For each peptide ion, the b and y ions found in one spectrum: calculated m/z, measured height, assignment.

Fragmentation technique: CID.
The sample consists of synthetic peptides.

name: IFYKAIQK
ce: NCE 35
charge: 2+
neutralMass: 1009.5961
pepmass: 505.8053
masses: [147.113, 261.160, 275.171, 375.729, 388.255, 424.223, 432.753, 449.263, 459.293, 552.318, 587.388, 623.355, 736.439, 750.451, 864.498, 897.519]
heights: [20, 230, 30, 250, 50, 50, 20, 709, 210, 20, 220, 50, 80, 999, 150, 100]
ann: ["y1+", "b2+", "y2+", "y6++", "y3+", "b3+", "b7++", "y7++", "y4+", "b4+", "y5+", "b5+", "b6+", "y6+", "b7+", "y7+"]

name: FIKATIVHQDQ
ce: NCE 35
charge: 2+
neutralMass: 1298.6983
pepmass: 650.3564
masses: [261.160, 262.103, 313.648, 337.715, 387.250, 389.255, 390.162, 420.714, 456.233, 460.292, 519.808, 520.280, 527.221, 561.340, 576.822, 577.322, 626.289, 674.424, 739.373, 773.492, 840.421, 910.551, 911.458, 1038.609, 1039.553, 1152.637, 1153.636]
heights: [80, 50, 20, 10, 10, 70, 160, 10, 90, 270, 210, 999, 849, 140, 100, 849, 569, 250, 300, 390, 509, 310, 969, 110, 400, 20, 250]
ann: ["b2+", "y2+", "y5++", "b6++", "b7++", "b3+", "y3+", "y7++", "y8++", "b4+", "b9++", "y9++", "y4+", "b5+", "y10++", "b10++", "y5+", "b6+", "y6+", "b7+", "y7+", "b8+", "y8+", "b9+", "y9+", "y10+", "b10+"]

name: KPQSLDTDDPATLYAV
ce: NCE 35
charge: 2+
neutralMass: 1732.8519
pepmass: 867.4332
masses: [352.187, 354.214, 441.246, 465.271, 554.330, 566.318, 635.302, 669.357, 691.844, 734.408, 770.404, 773.375, 808.894, 849.435, 885.431, 1000.458, 1065.510, 1168.548, 1180.537, 1269.596, 1382.680, 1508.712, 1545.743]
heights: [60, 10, 10, 30, 40, 20, 30, 70, 180, 160, 30, 759, 999, 120, 70, 220, 20, 90, 20, 100, 300, 10, 20]
ann: ["y3+", "b3+", "b4+", "y4+", "b5+", "y5+", "b12++", "b6+", "b13++", "y7+", "b7+", "b14++", "b15++", "y8+", "b8+", "b9+", "y10+", "b11+", "y11+", "b12+", "b13+", "y14+", "b14+"]

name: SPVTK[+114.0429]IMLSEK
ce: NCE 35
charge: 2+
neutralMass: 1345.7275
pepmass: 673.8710
masses: [276.155, 284.160, 314.177, 363.187, 370.719, 385.208, 476.271, 481.771, 532.294, 536.297, 581.829, 600.818, 607.312, 627.346, 630.355, 720.396, 740.430, 871.471, 962.534, 984.555, 1063.582, 1071.587, 1162.650, 1200.629]
heights: [60, 190, 40, 679, 80, 110, 539, 90, 300, 20, 599, 60, 739, 330, 639, 759, 300, 370, 480, 759, 999, 120, 190, 220]
ann: ["y2+", "b3+", "b5++", "y3+", "b6++", "b4+", "y4+", "y7++", "y8++", "b9++", "y9++", "b10++", "y5+", "b5+", "y10++", "y6+", "b6+", "b7+", "y7+", "b8+", "y8+", "b9+", "y9+", "b10+"]

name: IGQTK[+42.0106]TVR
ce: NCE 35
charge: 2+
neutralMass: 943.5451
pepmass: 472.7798
masses: [171.113, 175.119, 273.174, 274.187, 299.171, 323.698, 375.235, 385.724, 387.727, 400.219, 416.238, 545.341, 570.325, 646.388, 671.372, 770.441, 774.447, 831.468]
heights: [130, 190, 10, 220, 210, 20, 509, 20, 859, 120, 220, 440, 140, 999, 50, 90, 290, 569]
ann: ["b2+", "y1+", "y4++", "y2+", "b3+", "y5++", "y3+", "b7++", "y6++", "b4+", "y7++", "y4+", "b5+", "y5+", "b6+", "b7+", "y6+", "y7+"]

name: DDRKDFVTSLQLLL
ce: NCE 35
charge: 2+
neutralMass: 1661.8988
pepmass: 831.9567
masses: [387.162, 486.329, 489.238, 515.257, 532.754, 589.296, 599.413, 630.284, 638.879, 653.325, 686.445, 709.867, 716.930, 766.409, 774.443, 777.353, 787.492, 876.421, 886.561, 977.469, 1033.629, 1064.501, 1177.585, 1305.643, 1418.727]
heights: [30, 50, 20, 70, 10, 60, 30, 170, 70, 250, 40, 999, 360, 849, 270, 150, 120, 410, 20, 200, 30, 60, 210, 110, 40]
ann: ["b3+", "y4+", "b8++", "b4+", "b9++", "b10++", "y5+", "b5+", "y11++", "b11++", "y6+", "b12++", "y12++", "b13++", "y13++", "b6+", "y7+", "b7+", "y8+", "b8+", "y9+", "b9+", "b10+", "b11+", "b12+"]